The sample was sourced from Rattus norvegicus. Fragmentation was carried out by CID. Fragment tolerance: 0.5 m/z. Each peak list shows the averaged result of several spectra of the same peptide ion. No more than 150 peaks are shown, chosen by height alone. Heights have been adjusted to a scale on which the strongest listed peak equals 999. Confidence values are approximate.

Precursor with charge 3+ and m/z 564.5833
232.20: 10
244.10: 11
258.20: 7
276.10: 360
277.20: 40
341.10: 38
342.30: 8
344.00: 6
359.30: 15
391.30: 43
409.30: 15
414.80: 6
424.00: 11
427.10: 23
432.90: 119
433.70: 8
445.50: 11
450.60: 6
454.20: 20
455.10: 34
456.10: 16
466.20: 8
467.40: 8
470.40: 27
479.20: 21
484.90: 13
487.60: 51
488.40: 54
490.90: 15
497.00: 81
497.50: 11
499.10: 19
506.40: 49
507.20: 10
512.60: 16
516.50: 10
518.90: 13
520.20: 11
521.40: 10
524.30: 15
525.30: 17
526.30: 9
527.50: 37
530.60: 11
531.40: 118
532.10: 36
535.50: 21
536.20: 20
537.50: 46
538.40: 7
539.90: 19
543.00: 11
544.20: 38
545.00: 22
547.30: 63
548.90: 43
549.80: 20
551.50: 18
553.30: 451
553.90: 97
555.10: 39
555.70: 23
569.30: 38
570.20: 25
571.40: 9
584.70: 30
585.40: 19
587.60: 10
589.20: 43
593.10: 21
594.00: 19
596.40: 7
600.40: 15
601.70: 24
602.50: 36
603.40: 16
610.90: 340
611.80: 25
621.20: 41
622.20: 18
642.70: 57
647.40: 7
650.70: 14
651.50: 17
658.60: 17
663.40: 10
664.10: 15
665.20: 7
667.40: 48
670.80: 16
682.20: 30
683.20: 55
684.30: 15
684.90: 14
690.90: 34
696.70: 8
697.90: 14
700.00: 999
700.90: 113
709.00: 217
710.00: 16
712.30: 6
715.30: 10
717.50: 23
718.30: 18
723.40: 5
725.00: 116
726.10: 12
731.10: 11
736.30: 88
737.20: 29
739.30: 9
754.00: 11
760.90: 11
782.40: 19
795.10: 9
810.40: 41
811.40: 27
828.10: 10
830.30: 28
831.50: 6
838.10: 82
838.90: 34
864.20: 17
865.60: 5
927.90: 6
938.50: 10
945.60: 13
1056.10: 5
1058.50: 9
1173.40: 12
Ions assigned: y2 at 276.10, b3-H2O at 341.10, y3 at 391.30, y7++ at 432.90, b4-H2O at 454.20, y8++ at 497.00, y4 at 506.40, y4 isotope at 507.20, y9++ at 553.30, b5-H2O at 569.30, y10++ at 610.90, y5 at 621.20, y5 isotope at 622.20, y11++ at 667.40, b12-H2O++ at 700.00, b12++ at 709.00, y12++ at 725.00, y6 at 736.30, y6 isotope at 737.20, b7-H2O at 810.40
Best candidate: QDDLDLQKDDDDTR, 0.99
PTMs: none | Formula: C66H106N20O32 | Calculated mass: 1690.7282 Da | Intensity explained: 57% | Protein's organism: Rattus norvegicus | Stretches of unproven order: Q1-D2, T13-R14